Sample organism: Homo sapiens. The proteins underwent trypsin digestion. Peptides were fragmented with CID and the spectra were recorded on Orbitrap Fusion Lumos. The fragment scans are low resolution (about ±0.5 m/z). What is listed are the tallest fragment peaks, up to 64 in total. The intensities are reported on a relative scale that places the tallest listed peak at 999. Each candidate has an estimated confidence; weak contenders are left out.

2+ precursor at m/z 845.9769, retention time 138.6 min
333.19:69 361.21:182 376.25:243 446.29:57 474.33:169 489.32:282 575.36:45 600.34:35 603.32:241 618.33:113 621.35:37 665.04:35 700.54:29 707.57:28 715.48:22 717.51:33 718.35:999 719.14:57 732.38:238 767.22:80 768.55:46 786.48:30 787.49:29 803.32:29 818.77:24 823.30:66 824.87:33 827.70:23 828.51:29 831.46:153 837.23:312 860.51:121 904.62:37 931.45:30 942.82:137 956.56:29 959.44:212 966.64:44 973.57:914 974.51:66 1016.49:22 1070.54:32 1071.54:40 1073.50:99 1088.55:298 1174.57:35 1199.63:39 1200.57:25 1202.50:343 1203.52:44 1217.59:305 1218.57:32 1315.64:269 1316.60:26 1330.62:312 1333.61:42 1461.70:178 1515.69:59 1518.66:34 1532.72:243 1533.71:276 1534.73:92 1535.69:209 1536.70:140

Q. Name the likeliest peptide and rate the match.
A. [+229.1629]-MIEDLQNELK[+229.1629] (0.99)

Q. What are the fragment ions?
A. 333.19 [a(1)], 361.21 [b(1)], 376.25 [y(1)], 446.29 [a(2)], 474.33 [b(2)], 489.32 [y(2)], 575.36 [a(3)], 603.32 [b(3)], 618.33 [y(3)], 715.48 [y(4)-NH3], 718.35 [b(4)], 732.38 [y(4)], 803.32 [a(5)], 831.46 [b(5)], 837.23 [p-H2O^2], 860.51 [y(5)], 931.45 [a(6)], 956.56 [y(6)-NH3], 959.44 [b(6)], 973.57 [y(6)], 974.51 [y(6)+i], 1070.54 [y(7)-H2O], 1071.54 [y(7)-NH3], 1073.50 [b(7)], 1088.55 [y(7)], 1174.57 [a(8)], 1199.63 [y(8)-H2O], 1202.50 [b(8)], 1203.52 [b(8)+i], 1217.59 [y(8)], 1218.57 [y(8)+i], 1315.64 [b(9)], 1316.60 [b(9)+i], 1330.62 [y(9)]

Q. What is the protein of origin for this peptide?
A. Structural maintenance of chromosomes protein 5 (SMC5, Q8IY18), residues 379 to 388.